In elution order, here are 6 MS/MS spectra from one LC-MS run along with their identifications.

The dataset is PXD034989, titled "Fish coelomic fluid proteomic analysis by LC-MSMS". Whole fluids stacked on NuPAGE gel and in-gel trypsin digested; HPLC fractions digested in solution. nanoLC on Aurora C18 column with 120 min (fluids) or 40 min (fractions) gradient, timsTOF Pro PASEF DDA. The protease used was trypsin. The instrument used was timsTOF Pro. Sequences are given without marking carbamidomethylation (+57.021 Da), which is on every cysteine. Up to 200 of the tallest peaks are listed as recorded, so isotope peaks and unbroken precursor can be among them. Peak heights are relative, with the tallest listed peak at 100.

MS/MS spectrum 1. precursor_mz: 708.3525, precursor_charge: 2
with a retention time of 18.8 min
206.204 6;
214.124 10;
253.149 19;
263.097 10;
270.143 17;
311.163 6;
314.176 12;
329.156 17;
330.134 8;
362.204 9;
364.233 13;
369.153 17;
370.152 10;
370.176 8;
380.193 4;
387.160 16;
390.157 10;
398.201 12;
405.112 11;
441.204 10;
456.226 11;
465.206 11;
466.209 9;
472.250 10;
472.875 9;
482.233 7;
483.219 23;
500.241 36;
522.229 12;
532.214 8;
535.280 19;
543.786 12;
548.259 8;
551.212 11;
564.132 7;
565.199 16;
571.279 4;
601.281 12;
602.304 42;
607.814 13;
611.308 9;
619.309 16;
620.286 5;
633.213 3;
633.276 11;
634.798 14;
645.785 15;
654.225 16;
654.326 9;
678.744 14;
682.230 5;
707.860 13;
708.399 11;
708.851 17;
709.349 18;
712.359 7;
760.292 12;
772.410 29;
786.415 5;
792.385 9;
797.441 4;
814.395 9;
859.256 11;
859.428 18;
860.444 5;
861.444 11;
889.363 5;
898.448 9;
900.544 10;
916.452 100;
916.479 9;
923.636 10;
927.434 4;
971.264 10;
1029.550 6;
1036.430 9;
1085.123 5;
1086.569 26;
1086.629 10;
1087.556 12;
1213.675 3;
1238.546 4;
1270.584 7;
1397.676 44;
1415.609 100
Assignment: GSGQGLGSGLGQGQGR (probable)
Peak annotations: 602.304 [y6], 772.410 [y8], 859.428 [y9], 916.452 [y10], 1029.550 [y11], 1086.569 [y12], 543.786 [y12 2+], 607.814 [y13 2+], 330.134 [b4], 387.160 [b5], 500.241 [b6], 814.395 [b10], 898.448 [y10-H2O], 535.280 [y12-NH3 2+], 369.153 [b5-H2O], 482.233 [b6-H2O], 483.219 [b6-NH3], 472.250 [a6]

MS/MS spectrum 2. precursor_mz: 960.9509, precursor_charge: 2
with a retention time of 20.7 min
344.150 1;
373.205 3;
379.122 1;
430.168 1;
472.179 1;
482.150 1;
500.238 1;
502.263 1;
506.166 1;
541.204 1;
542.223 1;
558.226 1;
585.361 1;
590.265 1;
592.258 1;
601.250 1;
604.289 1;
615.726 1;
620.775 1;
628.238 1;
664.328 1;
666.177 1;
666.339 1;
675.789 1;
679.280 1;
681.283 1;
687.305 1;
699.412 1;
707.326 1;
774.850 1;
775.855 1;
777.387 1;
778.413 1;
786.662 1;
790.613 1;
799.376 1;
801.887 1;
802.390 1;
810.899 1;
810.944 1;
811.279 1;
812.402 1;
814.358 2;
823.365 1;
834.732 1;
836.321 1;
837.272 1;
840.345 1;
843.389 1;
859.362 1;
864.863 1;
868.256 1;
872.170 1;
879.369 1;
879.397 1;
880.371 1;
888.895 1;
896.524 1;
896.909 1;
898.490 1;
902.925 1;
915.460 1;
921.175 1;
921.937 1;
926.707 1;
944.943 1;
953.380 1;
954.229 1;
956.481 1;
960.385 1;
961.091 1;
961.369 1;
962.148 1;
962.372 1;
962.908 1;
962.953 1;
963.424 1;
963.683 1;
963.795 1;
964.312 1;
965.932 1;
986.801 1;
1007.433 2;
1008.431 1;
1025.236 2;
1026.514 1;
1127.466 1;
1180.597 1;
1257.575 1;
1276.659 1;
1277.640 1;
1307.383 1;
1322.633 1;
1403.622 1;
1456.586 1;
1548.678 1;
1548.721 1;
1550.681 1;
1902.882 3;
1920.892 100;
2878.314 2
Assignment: WDQQSPHQHIYQPEK (probable)
Peak annotations: 373.205 [y3], 664.328 [y5], 1276.659 [y10], 430.168 [b3], 558.226 [b4], 879.369 [b7], 1007.433 [b8], 1257.575 [b10], 1548.678 [b12], 774.850 [b12 2+], 823.365 [b13 2+], 801.887 [y13-NH3 2+], 541.204 [b4-NH3], 628.238 [b5-NH3], 1127.466 [b9-NH3], 620.775 [b10-NH3 2+], 1403.622 [b11-NH3], 814.358 [b13-H2O 2+], 879.397 [b14-NH3 2+], 1920.892 [p], 880.371 [b7 M+1], 1008.431 [b8 M+1]

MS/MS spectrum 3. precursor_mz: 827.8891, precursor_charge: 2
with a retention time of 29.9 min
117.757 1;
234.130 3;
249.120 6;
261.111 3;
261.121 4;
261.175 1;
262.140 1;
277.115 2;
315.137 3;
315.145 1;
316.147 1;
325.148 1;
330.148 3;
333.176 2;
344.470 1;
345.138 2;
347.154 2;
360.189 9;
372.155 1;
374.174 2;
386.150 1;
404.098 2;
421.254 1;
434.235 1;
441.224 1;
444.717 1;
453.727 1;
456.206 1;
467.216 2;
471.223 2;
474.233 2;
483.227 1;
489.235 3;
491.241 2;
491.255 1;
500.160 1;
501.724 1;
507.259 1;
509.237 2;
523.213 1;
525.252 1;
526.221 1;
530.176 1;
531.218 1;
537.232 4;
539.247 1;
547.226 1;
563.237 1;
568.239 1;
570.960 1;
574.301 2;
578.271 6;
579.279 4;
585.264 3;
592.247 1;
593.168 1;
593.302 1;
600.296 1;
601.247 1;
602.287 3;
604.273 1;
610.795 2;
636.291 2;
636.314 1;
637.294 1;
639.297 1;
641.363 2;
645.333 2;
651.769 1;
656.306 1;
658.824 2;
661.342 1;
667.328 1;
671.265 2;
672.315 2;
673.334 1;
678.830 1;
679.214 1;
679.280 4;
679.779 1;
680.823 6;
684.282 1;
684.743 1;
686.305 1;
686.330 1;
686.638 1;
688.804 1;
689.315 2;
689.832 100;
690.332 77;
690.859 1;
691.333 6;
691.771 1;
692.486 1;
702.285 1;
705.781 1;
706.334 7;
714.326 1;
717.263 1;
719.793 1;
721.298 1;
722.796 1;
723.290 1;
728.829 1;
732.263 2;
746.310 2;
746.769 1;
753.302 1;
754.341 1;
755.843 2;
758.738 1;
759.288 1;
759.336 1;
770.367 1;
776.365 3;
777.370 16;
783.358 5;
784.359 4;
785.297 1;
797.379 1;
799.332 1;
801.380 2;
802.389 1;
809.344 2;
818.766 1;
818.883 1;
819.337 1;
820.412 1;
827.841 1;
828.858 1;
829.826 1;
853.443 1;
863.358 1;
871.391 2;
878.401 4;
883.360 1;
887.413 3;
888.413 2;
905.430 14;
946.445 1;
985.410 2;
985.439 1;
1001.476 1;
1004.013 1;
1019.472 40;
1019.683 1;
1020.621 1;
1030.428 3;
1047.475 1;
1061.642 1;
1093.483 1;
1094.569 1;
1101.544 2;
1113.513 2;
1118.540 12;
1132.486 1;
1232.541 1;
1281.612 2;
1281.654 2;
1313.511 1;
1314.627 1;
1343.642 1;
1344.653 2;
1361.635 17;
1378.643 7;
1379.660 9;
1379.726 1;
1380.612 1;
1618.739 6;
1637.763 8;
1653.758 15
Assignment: FEPYVNQAQSGTGEK (secure)
Peak annotations: 333.176 [y3], 491.241 [y5], 578.271 [y6], 706.334 [y7], 777.370 [y8], 905.430 [y9], 1019.472 [y10], 1118.540 [y11], 1281.612 [y12], 1378.643 [y13], 689.832 [y13 2+], 277.115 [b2], 374.174 [b3], 537.232 [b4], 878.401 [b7], 316.147 [y3-NH3], 887.413 [y9-H2O], 501.724 [y10-NH3 2+], 1361.635 [y13-NH3], 680.823 [y13-H2O 2+], 249.120 [a2], 509.237 [a4], 818.883 [p-H2O 2+], 261.121 [internal PY], 345.138 [internal GTGE], 360.189 [internal PYV], 474.233 [internal PYVN], 489.235 [internal EPYV], 602.287 [internal PYVNQ], 579.279 [y6 M+1], 690.332 [y13 2+ M+1], 888.413 [y9-H2O M+1]

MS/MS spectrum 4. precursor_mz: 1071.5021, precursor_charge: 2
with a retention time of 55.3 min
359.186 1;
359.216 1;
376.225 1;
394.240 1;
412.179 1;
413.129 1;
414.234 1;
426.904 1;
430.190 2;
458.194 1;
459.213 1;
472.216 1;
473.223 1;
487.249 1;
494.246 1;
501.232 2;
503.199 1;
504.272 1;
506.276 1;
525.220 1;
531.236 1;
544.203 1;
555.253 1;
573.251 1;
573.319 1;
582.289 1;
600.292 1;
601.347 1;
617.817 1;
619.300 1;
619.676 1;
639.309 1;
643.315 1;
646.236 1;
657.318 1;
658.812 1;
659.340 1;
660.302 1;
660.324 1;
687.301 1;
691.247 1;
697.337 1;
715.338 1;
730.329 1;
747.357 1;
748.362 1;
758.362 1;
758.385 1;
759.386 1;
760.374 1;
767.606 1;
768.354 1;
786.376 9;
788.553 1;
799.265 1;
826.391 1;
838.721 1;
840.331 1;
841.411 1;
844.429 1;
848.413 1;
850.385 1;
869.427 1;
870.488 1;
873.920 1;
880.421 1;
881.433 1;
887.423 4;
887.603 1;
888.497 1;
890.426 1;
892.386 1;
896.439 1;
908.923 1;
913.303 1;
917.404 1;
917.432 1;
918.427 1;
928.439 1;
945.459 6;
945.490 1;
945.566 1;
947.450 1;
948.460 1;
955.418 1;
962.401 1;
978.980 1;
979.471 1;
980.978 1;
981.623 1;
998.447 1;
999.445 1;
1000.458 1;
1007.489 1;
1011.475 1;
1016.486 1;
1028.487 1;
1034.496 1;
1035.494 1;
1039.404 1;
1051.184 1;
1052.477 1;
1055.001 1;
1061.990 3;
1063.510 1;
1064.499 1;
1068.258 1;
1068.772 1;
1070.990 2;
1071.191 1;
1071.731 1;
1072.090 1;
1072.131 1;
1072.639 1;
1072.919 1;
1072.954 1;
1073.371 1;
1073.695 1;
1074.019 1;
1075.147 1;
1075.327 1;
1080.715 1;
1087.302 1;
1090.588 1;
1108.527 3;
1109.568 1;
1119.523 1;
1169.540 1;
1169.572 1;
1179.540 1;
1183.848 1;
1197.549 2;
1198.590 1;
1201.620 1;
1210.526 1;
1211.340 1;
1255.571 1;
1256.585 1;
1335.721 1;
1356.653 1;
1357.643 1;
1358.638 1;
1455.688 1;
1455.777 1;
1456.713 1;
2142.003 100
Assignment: ADKDAWVTFYPTQDQQTK (probable)
Peak annotations: 376.225 [y3], 504.272 [y4], 619.300 [y5], 747.357 [y6], 848.413 [y7], 945.459 [y8], 1108.527 [y9], 1255.571 [y10], 1356.653 [y11], 1455.688 [y12], 430.190 [b4], 501.232 [b5], 687.301 [b6], 786.376 [b7], 887.423 [b8], 1034.496 [b9], 1197.549 [b10], 998.447 [b17 2+], 359.186 [y3-NH3], 487.249 [y4-NH3], 730.329 [y6-NH3], 928.439 [y8-NH3], 412.179 [b4-H2O], 768.354 [b7-H2O], 869.427 [b8-H2O], 1016.486 [b9-H2O], 1179.540 [b10-H2O], 758.385 [a7], 2142.003 [p], 472.216 [internal DAWV], 748.362 [y6 M+1], 759.386 [a7 M+1]

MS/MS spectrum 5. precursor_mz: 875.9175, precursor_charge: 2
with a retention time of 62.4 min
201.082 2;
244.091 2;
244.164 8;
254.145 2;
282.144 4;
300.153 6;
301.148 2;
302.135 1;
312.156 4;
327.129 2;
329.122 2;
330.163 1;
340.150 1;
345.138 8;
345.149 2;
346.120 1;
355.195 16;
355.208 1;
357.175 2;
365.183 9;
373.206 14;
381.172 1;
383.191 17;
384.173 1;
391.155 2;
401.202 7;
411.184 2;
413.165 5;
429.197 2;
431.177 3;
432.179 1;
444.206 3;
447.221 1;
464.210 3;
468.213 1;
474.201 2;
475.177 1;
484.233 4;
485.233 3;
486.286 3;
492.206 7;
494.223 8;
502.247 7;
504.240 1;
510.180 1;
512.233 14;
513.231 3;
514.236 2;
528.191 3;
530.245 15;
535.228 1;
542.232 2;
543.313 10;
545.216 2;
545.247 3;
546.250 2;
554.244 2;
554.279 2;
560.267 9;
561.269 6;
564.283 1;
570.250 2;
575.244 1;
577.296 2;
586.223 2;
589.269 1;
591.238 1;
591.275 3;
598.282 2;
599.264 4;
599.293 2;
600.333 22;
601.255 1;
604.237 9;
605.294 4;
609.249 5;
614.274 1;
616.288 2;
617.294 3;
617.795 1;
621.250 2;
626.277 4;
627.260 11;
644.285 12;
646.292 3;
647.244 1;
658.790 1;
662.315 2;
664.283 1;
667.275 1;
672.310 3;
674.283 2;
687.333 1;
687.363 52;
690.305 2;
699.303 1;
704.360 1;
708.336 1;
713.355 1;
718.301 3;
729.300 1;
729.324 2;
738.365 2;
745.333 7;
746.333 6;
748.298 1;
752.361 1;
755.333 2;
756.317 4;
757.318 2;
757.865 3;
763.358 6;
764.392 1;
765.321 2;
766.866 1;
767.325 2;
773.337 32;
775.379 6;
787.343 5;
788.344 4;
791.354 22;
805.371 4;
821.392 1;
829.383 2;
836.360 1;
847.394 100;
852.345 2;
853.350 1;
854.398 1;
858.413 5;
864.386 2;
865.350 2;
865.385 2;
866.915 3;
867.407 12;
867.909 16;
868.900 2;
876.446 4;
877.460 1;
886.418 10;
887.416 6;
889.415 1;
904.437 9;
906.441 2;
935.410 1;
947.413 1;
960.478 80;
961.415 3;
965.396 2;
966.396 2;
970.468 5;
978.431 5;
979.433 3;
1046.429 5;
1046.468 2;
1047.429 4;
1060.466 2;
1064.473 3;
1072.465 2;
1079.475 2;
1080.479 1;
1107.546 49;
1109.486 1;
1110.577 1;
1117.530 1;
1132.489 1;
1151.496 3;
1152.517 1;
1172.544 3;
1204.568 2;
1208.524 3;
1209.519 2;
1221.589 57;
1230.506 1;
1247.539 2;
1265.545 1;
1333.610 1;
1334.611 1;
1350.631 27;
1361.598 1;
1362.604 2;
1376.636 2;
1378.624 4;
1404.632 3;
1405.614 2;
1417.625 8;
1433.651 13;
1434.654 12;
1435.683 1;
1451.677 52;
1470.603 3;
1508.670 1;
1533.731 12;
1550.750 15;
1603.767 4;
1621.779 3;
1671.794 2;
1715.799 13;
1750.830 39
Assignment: EAVTENFLCSGGIEPK (secure)
Peak annotations: 244.164 [y2], 373.206 [y3], 486.286 [y4], 543.313 [y5], 600.333 [y6], 687.363 [y7], 847.394 [y8], 960.478 [y9], 1107.546 [y10], 554.279 [y10 2+], 1221.589 [y11], 1350.631 [y12], 1451.677 [y13], 1550.750 [y14], 1621.779 [y15], 300.153 [b3], 401.202 [b4], 530.245 [b5], 644.285 [b6], 791.354 [b7], 904.437 [b8], 1064.473 [b9], 1151.496 [b10], 1208.524 [b11], 1265.545 [b12], 1378.624 [b13], 355.195 [y3-H2O], 829.383 [y8-H2O], 1204.568 [y11-NH3], 1333.610 [y12-NH3], 1533.731 [y14-NH3], 766.866 [y14-H2O 2+], 1603.767 [y15-H2O], 282.144 [b3-H2O], 383.191 [b4-H2O], 512.233 [b5-H2O], 626.277 [b6-H2O], 627.260 [b6-NH3], 773.337 [b7-H2O], 886.418 [b8-H2O], 1247.539 [b12-H2O], 1361.598 [b13-NH3], 502.247 [a5], 616.288 [a6], 763.358 [a7], 876.446 [a8], 866.915 [p-H2O 2+], 867.407 [p-NH3 2+], 1750.830 [p], 244.091 [internal EN], 312.156 [internal VTE-H2O], 327.129 [internal TEN-H2O], 330.163 [internal VTE], 345.138 [internal TEN], 357.175 [internal GGIE], 444.206 [internal VTEN], 492.206 [internal TENF], 504.240 [internal ENFL], 535.228 [internal NFLC], 867.909 [p-NH3 2+ M+1], 887.416 [b8-H2O M+1], 1209.519 [b11 M+1], 1334.611 [y12-NH3 M+1], 1362.604 [b13-NH3 M+1]

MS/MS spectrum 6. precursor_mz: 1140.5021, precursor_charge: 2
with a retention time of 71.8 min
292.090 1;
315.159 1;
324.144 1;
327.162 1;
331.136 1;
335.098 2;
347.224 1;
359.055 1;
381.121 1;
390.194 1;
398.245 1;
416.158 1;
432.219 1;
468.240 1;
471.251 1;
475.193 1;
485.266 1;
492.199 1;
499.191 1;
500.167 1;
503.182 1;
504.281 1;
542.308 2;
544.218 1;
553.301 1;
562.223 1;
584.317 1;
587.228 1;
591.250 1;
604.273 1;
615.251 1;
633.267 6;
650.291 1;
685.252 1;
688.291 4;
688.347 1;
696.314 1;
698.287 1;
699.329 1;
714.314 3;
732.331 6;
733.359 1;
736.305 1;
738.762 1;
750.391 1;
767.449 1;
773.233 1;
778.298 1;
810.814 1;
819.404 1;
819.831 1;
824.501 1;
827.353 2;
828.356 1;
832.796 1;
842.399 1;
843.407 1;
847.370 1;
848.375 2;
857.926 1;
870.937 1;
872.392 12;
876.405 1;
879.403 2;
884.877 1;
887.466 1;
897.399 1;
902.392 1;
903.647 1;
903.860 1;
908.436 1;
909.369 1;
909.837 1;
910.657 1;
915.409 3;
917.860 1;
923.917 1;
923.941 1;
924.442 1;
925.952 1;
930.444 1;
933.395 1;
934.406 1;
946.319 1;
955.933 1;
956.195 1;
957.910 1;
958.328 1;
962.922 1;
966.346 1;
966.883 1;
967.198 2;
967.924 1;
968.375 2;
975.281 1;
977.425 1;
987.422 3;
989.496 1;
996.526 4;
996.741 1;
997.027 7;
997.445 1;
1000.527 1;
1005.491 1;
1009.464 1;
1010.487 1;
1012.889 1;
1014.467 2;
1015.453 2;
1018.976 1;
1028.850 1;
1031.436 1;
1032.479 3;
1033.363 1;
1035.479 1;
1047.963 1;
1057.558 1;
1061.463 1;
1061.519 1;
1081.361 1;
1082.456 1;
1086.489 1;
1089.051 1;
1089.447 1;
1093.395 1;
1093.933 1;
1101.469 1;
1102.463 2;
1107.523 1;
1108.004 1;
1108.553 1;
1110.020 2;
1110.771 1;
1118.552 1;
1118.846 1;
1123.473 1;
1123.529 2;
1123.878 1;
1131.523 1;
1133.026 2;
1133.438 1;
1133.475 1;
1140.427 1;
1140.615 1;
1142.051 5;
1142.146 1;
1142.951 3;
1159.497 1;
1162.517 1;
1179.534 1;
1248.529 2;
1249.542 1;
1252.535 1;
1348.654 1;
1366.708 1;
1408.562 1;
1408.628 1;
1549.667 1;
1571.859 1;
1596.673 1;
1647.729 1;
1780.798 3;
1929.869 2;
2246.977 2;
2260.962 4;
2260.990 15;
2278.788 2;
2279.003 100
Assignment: SCSVQAVNSVFNDPCFGTYK (probable)
Peak annotations: 468.240 [y4], 872.392 [y7], 987.422 [y8], 1101.469 [y9], 1248.529 [y10], 1647.729 [y14], 923.917 [y16 2+], 335.098 [b3], 562.223 [b5], 633.267 [b6], 732.331 [b7], 933.395 [b9], 1032.479 [b10], 1179.534 [b11], 1408.628 [b13], 416.158 [b4-H2O], 544.218 [b5-H2O], 615.251 [b6-H2O], 714.314 [b7-H2O], 915.409 [b9-H2O], 1014.467 [b10-H2O], 1015.453 [b10-NH3], 1162.517 [b11-NH3], 475.193 [internal CSVQ], 934.406 [b9 M+1], 1249.542 [y10 M+1]